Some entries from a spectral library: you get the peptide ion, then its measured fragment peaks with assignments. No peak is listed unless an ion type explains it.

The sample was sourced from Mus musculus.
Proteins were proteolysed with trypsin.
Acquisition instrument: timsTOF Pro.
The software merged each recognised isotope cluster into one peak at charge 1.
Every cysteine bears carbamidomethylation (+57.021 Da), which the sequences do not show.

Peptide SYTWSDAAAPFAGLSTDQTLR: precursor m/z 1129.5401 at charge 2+
352.146 ... 0.02 <b3>; 625.271 ... 0.02 <b5>; 722.277 ... 0.03 <b6-H2O>; 733.386 ... 0.03 <y6>; 740.280 ... 0.03 <b6>; 793.313 ... 0.06 <b7-H2O>; 811.327 ... 0.05 <b7>; 820.419 ... 0.08 <y7>; 864.347 ... 0.15 <b8-H2O>; 882.362 ... 0.24 <b8>;
925.400 ... 0.03 <a9>; 935.387 ... 0.24 <b9-H2O>; 953.398 ... 0.39 <b9>; 990.525 ... 0.04 <y9>; 1004.488 ... 0.03 <y19^2>; 1061.561 ... 0.04 <y10>; 1120.531 ... 0.03 <prec-H2O^2>; 1121.047 ... 0.02 <prec-NH3^2>; 1305.676 ... 0.46 <y12>; 2258.072 ... 1.00 <prec>
Confidence in the match: high